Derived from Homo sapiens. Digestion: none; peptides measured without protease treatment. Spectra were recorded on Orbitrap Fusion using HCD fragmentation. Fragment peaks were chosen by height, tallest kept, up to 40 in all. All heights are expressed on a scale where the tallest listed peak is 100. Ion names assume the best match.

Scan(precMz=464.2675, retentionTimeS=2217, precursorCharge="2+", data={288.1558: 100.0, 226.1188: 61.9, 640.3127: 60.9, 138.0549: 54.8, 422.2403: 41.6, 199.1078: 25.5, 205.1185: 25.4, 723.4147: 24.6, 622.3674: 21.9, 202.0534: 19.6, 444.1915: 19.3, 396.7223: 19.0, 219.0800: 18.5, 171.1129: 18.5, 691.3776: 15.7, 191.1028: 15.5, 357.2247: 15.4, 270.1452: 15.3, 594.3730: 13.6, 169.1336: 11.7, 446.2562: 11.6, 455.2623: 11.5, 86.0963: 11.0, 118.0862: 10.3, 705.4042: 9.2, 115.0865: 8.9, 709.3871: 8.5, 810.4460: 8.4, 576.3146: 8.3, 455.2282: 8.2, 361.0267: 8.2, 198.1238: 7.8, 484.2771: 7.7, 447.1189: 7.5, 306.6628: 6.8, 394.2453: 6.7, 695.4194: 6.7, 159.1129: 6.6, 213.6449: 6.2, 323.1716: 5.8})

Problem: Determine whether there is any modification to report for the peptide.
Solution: No modifications to list.

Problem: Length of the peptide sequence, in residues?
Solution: It has 9 residues.

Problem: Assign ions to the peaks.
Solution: {"y1": 118.0862, "y2": 205.1185, "b3": 357.2247, "b6": 622.3674, "b7": 723.4147, "b8": 810.4460, "y3-H2O": 288.1558, "b7-H2O": 705.4042, "b8-H2O++": 396.7223, "a6": 594.3730, "a7": 695.4194, "prec-H2O++": 455.2623, "internal PAT": 270.1452, "imm(L/I)": 86.0963}

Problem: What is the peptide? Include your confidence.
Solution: {"RISPPATSV": "99%"}
Probably mixed in: AM(+15.99)PQPVPTA [z=2] - y2 191.1028, b2 219.0800, b4 444.1915, y5 484.2771, b6 640.3127, y7 709.3871